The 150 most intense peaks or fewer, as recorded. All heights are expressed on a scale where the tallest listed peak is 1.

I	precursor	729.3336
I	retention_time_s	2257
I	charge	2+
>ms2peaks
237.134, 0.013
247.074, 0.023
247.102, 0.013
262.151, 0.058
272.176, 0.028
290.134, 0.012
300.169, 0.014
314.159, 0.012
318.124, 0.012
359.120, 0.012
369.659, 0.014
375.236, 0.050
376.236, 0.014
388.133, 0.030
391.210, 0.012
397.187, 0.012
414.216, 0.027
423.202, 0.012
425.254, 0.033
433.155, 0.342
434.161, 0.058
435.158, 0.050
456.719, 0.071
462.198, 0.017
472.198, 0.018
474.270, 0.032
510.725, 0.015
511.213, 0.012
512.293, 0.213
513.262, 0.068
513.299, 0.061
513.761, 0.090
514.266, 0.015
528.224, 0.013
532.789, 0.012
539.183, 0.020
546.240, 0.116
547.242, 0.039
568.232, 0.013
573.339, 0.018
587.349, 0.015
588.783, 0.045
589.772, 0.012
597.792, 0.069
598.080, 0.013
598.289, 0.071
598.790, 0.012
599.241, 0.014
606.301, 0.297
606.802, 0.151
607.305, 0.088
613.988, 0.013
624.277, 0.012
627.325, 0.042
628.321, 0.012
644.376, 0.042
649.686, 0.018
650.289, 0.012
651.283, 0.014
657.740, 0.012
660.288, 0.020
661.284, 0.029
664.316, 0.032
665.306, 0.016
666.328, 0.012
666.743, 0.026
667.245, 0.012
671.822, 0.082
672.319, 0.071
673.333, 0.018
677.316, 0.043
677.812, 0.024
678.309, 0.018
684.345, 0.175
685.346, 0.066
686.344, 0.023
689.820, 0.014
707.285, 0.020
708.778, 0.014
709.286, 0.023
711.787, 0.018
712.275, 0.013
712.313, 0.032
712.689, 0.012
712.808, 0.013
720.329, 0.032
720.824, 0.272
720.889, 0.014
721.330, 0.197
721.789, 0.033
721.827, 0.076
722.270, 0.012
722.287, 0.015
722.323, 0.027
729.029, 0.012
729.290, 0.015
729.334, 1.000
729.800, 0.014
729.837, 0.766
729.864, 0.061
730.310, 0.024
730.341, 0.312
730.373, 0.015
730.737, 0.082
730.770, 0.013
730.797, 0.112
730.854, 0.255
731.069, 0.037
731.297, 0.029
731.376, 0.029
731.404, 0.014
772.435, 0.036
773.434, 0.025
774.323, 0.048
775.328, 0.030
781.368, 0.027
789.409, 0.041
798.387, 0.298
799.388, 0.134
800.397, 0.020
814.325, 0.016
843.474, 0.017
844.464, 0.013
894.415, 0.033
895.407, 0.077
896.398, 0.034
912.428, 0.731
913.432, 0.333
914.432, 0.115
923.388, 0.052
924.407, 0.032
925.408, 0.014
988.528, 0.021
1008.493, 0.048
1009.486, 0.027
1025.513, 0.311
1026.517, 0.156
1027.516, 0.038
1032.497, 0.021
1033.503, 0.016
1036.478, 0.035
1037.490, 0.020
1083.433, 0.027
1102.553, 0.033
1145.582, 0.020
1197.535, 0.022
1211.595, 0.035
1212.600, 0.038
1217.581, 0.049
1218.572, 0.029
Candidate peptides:
#1 DMWINNGDHISR: 0.99
Elemental formula: C61H92N20O20S | Error: +0.6 ppm | Backbone bonds with an ion: 10 of 11
Explained peaks:
| m/z | ion |
|---|---|
| 247.07 | b2+ |
| 262.15 | y2+ |
| 272.18 | int. WI-CO |
| 300.17 | int. WI |
| 375.24 | y3+ |
| 376.24 | y3+ isotope |
| 414.22 | int. WIN |
| 423.20 | int. GDHI |
| 433.16 | b3+ |
| 434.16 | b3+ isotope |
| 456.72 | y8++ |
| 512.29 | y4+ |
| 513.26 | y9++ |
| 513.30 | y4+ isotope |
| 528.22 | b4-H2O+ |
| 546.24 | b4+ |
| 547.24 | b4+ isotope |
| 597.79 | y10-NH3++ |
| 598.29 | y10-NH3++ isotope |
| 598.79 | y10-NH3++ 2nd isotope |
| 606.30 | y10++ |
| 606.80 | y10++ isotope |
| 607.31 | y10++ 2nd isotope |
| 627.33 | y5+ |
| 660.29 | b5+ |
| 666.33 | y6-H2O+ |
| 671.82 | y11++ |
| 672.32 | y11++ isotope |
| 684.35 | y6+ |
| 685.35 | y6+ isotope |
| 686.34 | y6+ 2nd isotope |
| 720.33 | prec-H2O++ |
| 720.82 | prec-NH3++ |
| 721.33 | prec-NH3++ isotope |
| 721.83 | prec-NH3++ 2nd isotope |
| 722.32 | prec-NH3++ 3rd isotope |
| 729.33 | prec++ |
| 729.84 | prec++ isotope |
| 730.34 | prec++ 2nd isotope |
| 774.32 | b6+ |
| 775.33 | b6+ isotope |
| 781.37 | y7-NH3+ |
| 798.39 | y7+ |
| 799.39 | y7+ isotope |
| 800.40 | y7+ 2nd isotope |
| 814.33 | b7-NH3+ |
| 894.42 | y8-H2O+ |
| 895.41 | y8-NH3+ |
| 912.43 | y8+ |
| 913.43 | y8+ isotope |
| 914.43 | y8+ 2nd isotope |
| 1008.49 | y9-NH3+ |
| 1025.51 | y9+ |
| 1026.52 | y9+ isotope |
| 1027.52 | y9+ 2nd isotope |
| 1083.43 | b9+ |
| 1211.60 | y10+ |
| 1212.60 | y10+ isotope |

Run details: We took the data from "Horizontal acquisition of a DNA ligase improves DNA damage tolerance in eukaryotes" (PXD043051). Species sampled: Adineta vaga. Digestion: trypsin. Acquisition was done on timsTOF Pro.